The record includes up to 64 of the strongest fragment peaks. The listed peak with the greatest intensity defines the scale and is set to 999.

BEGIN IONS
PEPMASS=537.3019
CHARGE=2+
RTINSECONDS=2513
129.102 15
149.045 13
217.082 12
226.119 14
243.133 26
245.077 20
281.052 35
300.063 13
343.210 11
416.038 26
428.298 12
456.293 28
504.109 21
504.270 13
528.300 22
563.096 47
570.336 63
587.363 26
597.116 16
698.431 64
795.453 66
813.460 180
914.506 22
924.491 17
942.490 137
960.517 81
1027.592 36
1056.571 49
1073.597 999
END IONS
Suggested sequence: RVSINKDEL (almost certain, 99%)
Modified residues: none
Elemental formula: C45H80N14O16
Monoisotopic mass: 1072.5877 Da
Share of listed intensity explained: 80%
Bonds covered: 6 of 8
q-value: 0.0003
Species: Homo sapiens
Residues whose order the peaks leave open: R1-S3
Fragment ions:
504.270,y4
343.210,b3
456.293,b4
570.336,b5
698.431,b6
813.460,b7
942.490,b8
243.133,y2-H2O
795.453,b7-H2O
924.491,b8-H2O
428.298,a4
914.506,a8
528.300,p-H2O^2
1073.597,p

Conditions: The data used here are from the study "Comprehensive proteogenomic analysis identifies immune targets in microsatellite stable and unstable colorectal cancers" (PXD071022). Source organism: Homo sapiens. Experimental condition: material: primary tumor tissue (colon); clinical group: mucinous adenocarcinoma; extract: HLA class I peptides (W6/32 immunoprecipitation). Measurement was carried out with no protease digestion. These spectra were measured on Orbitrap Ascend.